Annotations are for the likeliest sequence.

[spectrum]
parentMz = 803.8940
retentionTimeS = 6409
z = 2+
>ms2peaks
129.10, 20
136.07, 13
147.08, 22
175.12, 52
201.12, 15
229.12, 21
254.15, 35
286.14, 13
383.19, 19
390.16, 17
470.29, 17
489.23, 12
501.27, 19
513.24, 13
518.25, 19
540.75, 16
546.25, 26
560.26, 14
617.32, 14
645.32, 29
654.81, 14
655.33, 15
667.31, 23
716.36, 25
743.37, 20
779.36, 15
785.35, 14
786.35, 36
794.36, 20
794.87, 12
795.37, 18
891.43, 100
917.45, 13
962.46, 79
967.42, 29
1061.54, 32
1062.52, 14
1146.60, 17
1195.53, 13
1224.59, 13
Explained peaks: y9 891.43; y10 962.46; b2 254.15; y11 1061.54; b5 645.32; b4 546.25; b6 716.36; a1 129.10; b3 383.19; a4 518.25; precursor-NH3++ 795.37; y12 1224.59; imm. Y 136.07; int(PEYV) 489.23
Peptide candidates:
- K[+27.9949]PEYVAPGGNAYGQK (confidence 40%)

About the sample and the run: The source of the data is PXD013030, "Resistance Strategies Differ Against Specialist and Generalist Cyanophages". The sample: organism: Synechococcus; treatment: cyanophage infection. Protein digestion was performed with trypsin. MS instrument: Q Exactive | fragmentation: HCD.